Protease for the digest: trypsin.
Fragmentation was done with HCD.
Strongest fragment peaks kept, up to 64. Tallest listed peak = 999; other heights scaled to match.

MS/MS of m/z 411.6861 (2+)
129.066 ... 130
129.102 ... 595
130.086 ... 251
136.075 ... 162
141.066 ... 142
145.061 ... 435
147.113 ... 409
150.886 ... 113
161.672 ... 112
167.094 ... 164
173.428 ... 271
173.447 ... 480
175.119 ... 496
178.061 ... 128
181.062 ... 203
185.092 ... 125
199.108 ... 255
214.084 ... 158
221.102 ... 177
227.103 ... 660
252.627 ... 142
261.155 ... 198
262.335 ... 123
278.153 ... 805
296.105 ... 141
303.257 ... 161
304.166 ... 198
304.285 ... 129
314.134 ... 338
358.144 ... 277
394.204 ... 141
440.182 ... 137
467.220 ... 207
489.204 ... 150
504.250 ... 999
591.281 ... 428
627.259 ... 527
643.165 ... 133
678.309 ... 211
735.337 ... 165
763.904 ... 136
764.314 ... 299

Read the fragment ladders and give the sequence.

Precursor m/z = 411.6861, charge = 2+, neutral mass = 821.358 Da.

The y series is read from the C-terminus and starts from water plus a proton (19.018):
y1 147.113: +128.095 = K
y2 278.153: +131.040 = M
y4 504.250: +226.097 = perhaps E + P (order unknown)
y5 591.281: +87.031 = S
y6 678.309: +87.028 = S
y7 735.337: +57.028 = G
From the last y ion up to MH+: 87.03 = S

Sequence with mass gaps: SGSS{226.097}MK.

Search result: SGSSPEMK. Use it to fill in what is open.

226.097: PE, 226.095 by calculation
The peptide's calculated mass is 821.359 Da.

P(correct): 99%
Matched peaks: 129.102 [y1-18], 130.086 [y1-17], 145.061 [b2], 147.113 [y1], 214.084 [b3-18], 252.627 [y4^2+], 278.153 [y2], 314.134 [SPE internal], 358.144 [PEM internal], 504.250 [y4], 591.281 [y5], 678.309 [y6], 735.337 [y7]